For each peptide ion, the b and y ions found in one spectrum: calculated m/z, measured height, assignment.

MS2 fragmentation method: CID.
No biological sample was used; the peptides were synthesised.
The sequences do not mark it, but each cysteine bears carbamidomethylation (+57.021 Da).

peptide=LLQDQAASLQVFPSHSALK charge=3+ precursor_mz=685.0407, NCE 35
227.1754 [0.04] "b2+"; 355.2340 [0.05] "b3+";
443.7427 [0.03] "y8++"; 470.2609 [0.02] "b4+";
493.2769 [0.01] "y9++"; 555.3250 [0.01] "y5+";
557.3062 [0.02] "y10++"; 598.3195 [0.07] "b5+";
613.8482 [0.02] "y11++"; 642.3569 [0.01] "y6+";
669.3566 [0.03] "b6+"; 692.8828 [0.07] "y13++";
728.4014 [0.22] "y14++"; 739.4097 [0.14] "y7+";
740.3937 [0.04] "b7+"; 792.4307 [0.13] "y15++";
827.4258 [0.01] "b8+"; 849.9441 [0.52] "y16++";
886.4781 [0.09] "y8+"; 913.9734 [1.00] "y17++";
954.0047 [0.01] "b18++"; 970.5154 [0.04] "y18++";
985.5466 [0.04] "y9+"; 1068.5684 [0.03] "b10+";
1113.6051 [0.02] "y10+"; 1167.6368 [0.02] "b11+"

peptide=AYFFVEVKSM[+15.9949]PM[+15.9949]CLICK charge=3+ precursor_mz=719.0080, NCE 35
235.1077 [0.06] "b2+"; 267.1594 [0.04] "y4++";
307.1435 [0.05] "y2+"; 382.1761 [0.14] "b3+";
420.2275 [0.02] "y3+"; 469.2188 [0.15] "y7++";
492.7631 [0.02] "b8++"; 529.2446 [0.10] "b4+";
533.3116 [0.03] "y4+"; 536.2791 [0.02] "b9++";
542.7365 [0.03] "y8++"; 586.2526 [0.05] "y9++";
609.7968 [0.03] "b10++"; 628.3130 [0.34] "b5+";
650.3000 [0.21] "y10++"; 658.3232 [0.02] "b11++";
693.3422 [0.01] "y5+"; 699.8342 [0.40] "y11++";
757.3555 [0.13] "b6+"; 764.3555 [0.57] "y12++";
811.8562 [0.03] "b13++"; 813.8898 [0.44] "y13++";
840.3776 [0.02] "y6+"; 856.4240 [0.08] "b7+";
868.3983 [0.06] "b14++"; 887.4240 [0.81] "y14++";
924.9403 [0.03] "b15++"; 937.4304 [0.11] "y7+";
960.9581 [1.00] "y15++"; 984.5189 [0.13] "b8+";
1004.9556 [0.06] "b16++"; 1042.4899 [0.02] "y16++";
1218.5863 [0.05] "b10+"

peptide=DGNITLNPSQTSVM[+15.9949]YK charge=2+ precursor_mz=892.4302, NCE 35
287.0986 [0.04] "b3+"; 310.1761 [0.01] "y2+";
400.1827 [0.04] "b4+"; 457.2115 [0.06] "y3+";
480.2288 [0.03] "y8++"; 501.2303 [0.04] "b5+";
556.2800 [0.04] "y4+"; 585.7766 [0.01] "y10++";
614.3144 [0.12] "b6+"; 642.3187 [0.02] "y11++";
643.3120 [0.07] "y5+"; 692.8425 [0.04] "y12++";
728.3574 [0.19] "b7+"; 744.3597 [0.14] "y6+";
749.3845 [0.06] "y13++"; 806.4060 [0.04] "y14++";
825.4101 [0.05] "b8+"; 834.9167 [0.07] "y15++";
872.4182 [0.05] "y7+"; 912.4421 [0.01] "b9+";
959.4503 [0.05] "y8+"; 1040.5007 [0.04] "b10+";
1056.5031 [1.00] "y9+"; 1141.5483 [0.05] "b11+";
1170.5459 [0.66] "y10+"; 1228.5804 [0.02] "b12+";
1283.6300 [0.15] "y11+"; 1327.6488 [0.04] "b13+";
1384.6777 [0.24] "y12+"; 1474.6842 [0.02] "b14+";
1637.7476 [0.03] "b15+"

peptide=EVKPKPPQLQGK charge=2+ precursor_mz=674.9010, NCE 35
357.2133 [0.09] "b3+"; 445.2769 [0.04] "y4+";
496.7980 [0.04] "y9++"; 560.8455 [0.39] "y10++";
582.3610 [0.13] "b5+"; 601.8482 [0.22] "b11++";
610.3797 [0.43] "y11++"; 767.4410 [0.52] "y7+";
904.5251 [0.04] "b8+"; 992.5887 [1.00] "y9+"

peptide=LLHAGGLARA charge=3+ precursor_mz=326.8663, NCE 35
159.1002 [0.02] "y3++"; 215.6423 [0.07] "y4++";
227.1754 [0.02] "b2+"; 244.1530 [0.02] "y5++";
246.1561 [0.05] "y2+"; 246.6501 [0.02] "b5++";
272.6637 [0.02] "y6++"; 275.1608 [0.02] "b6++";
308.1823 [0.04] "y7++"; 317.1932 [1.00] "y3+";
364.2343 [0.05] "b3+"; 376.7117 [0.20] "y8++";
430.2773 [0.04] "y4+"; 433.2538 [0.64] "y9++";
435.2714 [0.01] "b4+"; 445.2720 [0.02] "b9++";
487.2987 [0.05] "y5+"; 492.2929 [0.02] "b5+";
544.3202 [0.02] "y6+"; 549.3143 [0.16] "b6+";
615.3573 [0.03] "y7+"

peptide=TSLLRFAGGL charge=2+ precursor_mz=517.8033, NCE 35
189.1234 [0.22] "y2+"; 246.1448 [0.24] "y3+";
302.1711 [0.14] "b3+"; 310.6794 [0.01] "y6++";
317.1819 [0.07] "y4+"; 359.7159 [0.02] "b6++";
395.2345 [0.06] "b7++"; 415.2551 [0.21] "b4+";
423.7452 [0.70] "b8++"; 452.2560 [0.31] "b9++";
464.2504 [0.26] "y5+"; 467.2794 [0.07] "y9++";
571.3562 [0.28] "b5+"; 620.3515 [0.57] "y6+";
718.4246 [0.24] "b6+"; 733.4355 [0.59] "y7+";
789.4617 [1.00] "b7+"; 846.4832 [0.86] "b8+";
903.5047 [0.20] "b9+"; 933.5516 [0.02] "y9+"

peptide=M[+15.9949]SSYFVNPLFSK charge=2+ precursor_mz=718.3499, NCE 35
235.0747 [0.22] "b2+"; 381.2133 [0.11] "y3+";
485.1701 [0.11] "b4+"; 591.3501 [0.56] "y5+";
632.2385 [0.22] "b5+"; 705.3930 [1.00] "y6+";
804.4614 [0.89] "y7+"; 845.3498 [0.22] "b7+";
951.5298 [1.00] "y8+"; 1114.5931 [0.56] "y9+";
1201.6252 [0.33] "y10+"; 1202.5551 [0.33] "b10+"

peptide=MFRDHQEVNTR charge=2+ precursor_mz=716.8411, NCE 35
279.1162 [0.03] "b2+"; 309.6639 [0.01] "y5++";
373.6932 [0.03] "y6++"; 390.2096 [0.03] "y3+";
435.2173 [0.10] "b3+"; 442.2227 [0.02] "y7++";
472.7058 [0.06] "b7++"; 489.2780 [0.27] "y4+";
499.7361 [0.03] "y8++"; 522.2400 [0.02] "b8++";
550.2442 [0.68] "b4+"; 577.7867 [0.10] "y9++";
579.2615 [0.09] "b9++"; 618.3206 [0.07] "y5+";
629.7853 [0.02] "b10++"; 651.3209 [0.14] "y10++";
687.3032 [0.38] "b5+"; 746.3792 [0.10] "y6+";
815.3617 [0.04] "b6+"; 883.4380 [1.00] "y7+";
944.4043 [0.31] "b7+"; 998.4650 [0.22] "y8+";
1043.4728 [0.09] "b8+"; 1157.5156 [0.05] "b9+";
1258.5634 [0.10] "b10+"

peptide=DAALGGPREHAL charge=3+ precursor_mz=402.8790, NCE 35
187.0713 [0.29] "b2+"; 258.1085 [0.15] "b3+";
371.1925 [0.09] "b4+"; 390.2116 [0.04] "y7++";
418.7223 [0.83] "y8++"; 475.2643 [1.00] "y9++";
502.7491 [0.01] "b10++"; 510.7829 [0.80] "y10++";
538.2676 [0.03] "b11++"; 546.3015 [0.04] "y11++"

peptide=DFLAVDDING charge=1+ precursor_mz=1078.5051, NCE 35
376.1867 [0.03] "b3+"; 447.2238 [0.07] "b4+";
533.2202 [0.02] "y5+"; 546.2922 [0.14] "b5+";
632.2886 [0.05] "y6+"; 661.3192 [0.07] "b6+";
703.3257 [0.06] "y7+"; 776.3461 [0.19] "b7+";
816.4098 [0.06] "y8+"; 889.4302 [1.00] "b8+";
963.4782 [0.02] "y9+"; 1003.4731 [0.28] "b9+"

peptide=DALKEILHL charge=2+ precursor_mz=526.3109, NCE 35
269.1608 [0.17] "y2+"; 376.7369 [0.06] "y6++";
382.2449 [0.11] "y3+"; 433.2789 [0.17] "y7++";
460.7636 [1.00] "b8++"; 468.7975 [0.22] "y8++";
495.3289 [0.17] "y4+"; 624.3715 [0.17] "y5+";
670.3770 [0.06] "b6+"; 752.4665 [0.17] "y6+";
783.4611 [0.44] "b7+"

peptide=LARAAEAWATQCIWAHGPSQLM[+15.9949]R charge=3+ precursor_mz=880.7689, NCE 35
374.1945 [0.14] "y6++"; 471.2347 [0.36] "y8++";
506.7533 [0.07] "y9++"; 585.3067 [0.14] "b11++";
599.7929 [0.14] "y10++"; 612.3464 [0.21] "b6+";
656.3350 [0.29] "y11++"; 665.3221 [0.14] "b12++";
683.3835 [0.50] "b7+"; 721.8641 [0.21] "b13++";
736.3503 [0.14] "y12++"; 747.3818 [0.50] "y6+";
800.3796 [0.21] "y13++"; 804.4033 [1.00] "y7+";
814.9037 [0.29] "b14++"; 850.4223 [0.64] "b15++";
869.4628 [0.50] "b8+"; 918.9518 [0.57] "b16++";
940.4999 [0.29] "b9+"; 941.4622 [0.71] "y8+";
947.4625 [0.71] "b17++"; 979.4616 [0.14] "y16++";
1012.4993 [0.29] "y9+"; 1014.9802 [0.14] "y17++";
1041.5476 [0.21] "b10+"; 1103.5342 [0.14] "b20++";
1160.0762 [0.29] "b21++"; 1169.6062 [0.14] "b11+";
1198.5786 [0.36] "y10+"; 1233.5939 [0.21] "b22++";
1329.6368 [0.14] "b12+"; 1442.7209 [0.21] "b13+";
1699.8373 [0.21] "b15+"; 1700.7996 [0.21] "y14+"

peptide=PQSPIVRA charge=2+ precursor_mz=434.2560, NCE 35
226.1186 [0.55] "b2+"; 246.1561 [0.04] "y2+";
278.1843 [0.03] "y5++"; 313.1506 [0.33] "b3+";
321.7003 [0.01] "y6++"; 345.2245 [0.03] "y3+";
385.7296 [0.04] "y7++"; 389.7321 [0.10] "b7++";
410.2034 [0.02] "b4+"; 458.3085 [0.02] "y4+";
555.3613 [0.43] "y5+"; 622.3559 [0.03] "b6+";
642.3933 [1.00] "y6+"; 770.4519 [0.07] "y7+"

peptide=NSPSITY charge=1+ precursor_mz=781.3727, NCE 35
299.1350 [0.02] "b3+"; 386.1670 [0.03] "b4+";
483.2449 [0.01] "y4+"; 499.2511 [0.19] "b5+";
580.2977 [1.00] "y5+"; 600.2988 [0.47] "b6+";
667.3297 [0.05] "y6+"